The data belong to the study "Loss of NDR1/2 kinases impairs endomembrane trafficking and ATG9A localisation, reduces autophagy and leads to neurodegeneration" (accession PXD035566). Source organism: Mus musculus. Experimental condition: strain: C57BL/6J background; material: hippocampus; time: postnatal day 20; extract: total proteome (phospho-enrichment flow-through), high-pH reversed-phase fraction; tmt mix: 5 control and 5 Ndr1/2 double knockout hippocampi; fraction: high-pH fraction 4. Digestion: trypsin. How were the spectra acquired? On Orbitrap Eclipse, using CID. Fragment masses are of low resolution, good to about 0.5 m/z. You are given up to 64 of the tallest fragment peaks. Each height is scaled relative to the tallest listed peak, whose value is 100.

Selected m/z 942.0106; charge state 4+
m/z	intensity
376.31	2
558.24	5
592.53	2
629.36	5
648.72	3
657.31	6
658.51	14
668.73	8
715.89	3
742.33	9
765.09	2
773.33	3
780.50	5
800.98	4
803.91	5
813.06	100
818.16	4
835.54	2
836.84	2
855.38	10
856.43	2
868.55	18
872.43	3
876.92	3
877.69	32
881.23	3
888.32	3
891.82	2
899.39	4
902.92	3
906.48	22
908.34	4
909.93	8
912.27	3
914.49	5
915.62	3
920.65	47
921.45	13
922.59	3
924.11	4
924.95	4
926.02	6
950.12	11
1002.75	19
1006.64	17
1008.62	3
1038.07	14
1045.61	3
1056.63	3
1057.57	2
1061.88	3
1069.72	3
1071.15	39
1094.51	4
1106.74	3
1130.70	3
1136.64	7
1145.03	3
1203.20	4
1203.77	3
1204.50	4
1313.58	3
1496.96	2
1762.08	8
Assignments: 376.31 [y(1) +K[TMT6plex]], 773.33 [y(5)], 658.51 [y(11) 2+], 715.89 [y(12) 2+ +D], 813.06 [y(14) 2+ +PP], 877.69 [y(15) 2+ +E], 1002.75 [y(17) 2+ +HL], 1038.07 [y(18) 2+ +A], 1094.51 [y(19) 2+ +L], 1145.03 [y(20) 2+ +T], 558.24 [b(3) +[TMT6plex]-QAE], 629.36 [b(4) +A], 742.33 [b(5) +I], 855.38 [b(6) +L], 1056.63 [b(8) +SN], 1313.58 [b(10) +QE], 1762.08 [b(14)], 950.12 [b(15) 2+ +H], 1006.64 [b(16) 2+ +L], 1071.15 [b(17) 2+ +E], 1496.96 [b(26) 2+], 868.55 [y(15)-H2O 2+], 856.43 [b(6) 13C]
Candidates:
* [TMT6plex]-QAEAILSNQEYTLAHLEPPDSLAAAEAGIRK[TMT6plex] - near certain, 99%
Modified residues: a TMT 6/10/11-plex tag on the N-terminus and a TMT 6/10/11-plex tag on K31
Elemental formula: C160[13C]8H272N42[15N]2O53
Precursor mass error: -0.5 ppm
Matched intensity: 59%
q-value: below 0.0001
Protein match: Spectrin beta chain, erythrocytic (Sptb, P15508)
Position in protein: 1171-1201
Species: Mus musculus
Order not fixed by the main ion series: Q1-E3, S7-N8, Q9-E10, S21-E26, A27-R30